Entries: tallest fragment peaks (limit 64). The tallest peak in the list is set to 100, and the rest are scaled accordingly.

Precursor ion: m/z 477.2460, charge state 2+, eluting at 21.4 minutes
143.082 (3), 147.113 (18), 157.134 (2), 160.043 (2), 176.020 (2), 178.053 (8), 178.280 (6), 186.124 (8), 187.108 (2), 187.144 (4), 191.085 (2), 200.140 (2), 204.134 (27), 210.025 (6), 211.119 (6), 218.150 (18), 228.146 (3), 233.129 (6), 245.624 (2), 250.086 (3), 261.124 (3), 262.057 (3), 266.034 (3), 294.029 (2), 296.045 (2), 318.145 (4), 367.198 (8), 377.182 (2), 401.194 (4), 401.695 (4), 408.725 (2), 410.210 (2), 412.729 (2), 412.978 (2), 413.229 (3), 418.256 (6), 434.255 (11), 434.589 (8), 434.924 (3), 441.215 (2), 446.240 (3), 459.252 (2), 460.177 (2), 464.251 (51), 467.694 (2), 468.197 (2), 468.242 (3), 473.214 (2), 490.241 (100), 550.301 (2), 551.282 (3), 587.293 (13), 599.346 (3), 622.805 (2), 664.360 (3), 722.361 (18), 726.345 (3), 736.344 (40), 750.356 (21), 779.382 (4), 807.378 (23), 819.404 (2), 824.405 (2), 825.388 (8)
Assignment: ARFDPYGK
P(correct): 0.99
Molecular formula: C44H64N12O12; Calculated monoisotopic mass: 952.4767 Da; Precursor mass error: +0.8 ppm; Share of listed intensity explained: 64%; Residues the ladder does not order: A1-R2, F3-D4
Labelled peaks: 147.113: y(1) | 186.124: y(2)-H2O | 187.108: y(2)-NH3 | 204.134: y(2) | 211.119: b(2)-NH3 | 228.146: b(2) | 233.129: internal PY-CO | 245.624: b(4)^2 | 261.124: internal PY | 318.145: internal PYG | 367.198: y(3) | 446.240: y(4)-H2O | 464.251: y(4) | 468.242: prec-H2O^2 | 473.214: b(4)-NH3 | 490.241: b(4) | 587.293: b(5) | 722.361: a(6) | 726.345: y(6) | 750.356: b(6) | 779.382: a(7) | 807.378: b(7)

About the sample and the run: Species listed for the study: Homo sapiens and Mus musculus. Experimental condition: genotype: JMJD5 wild type. Digestion: trypsin. The peptide ions were fragmented by HCD; the mass spectrometer was Orbitrap Fusion Lumos.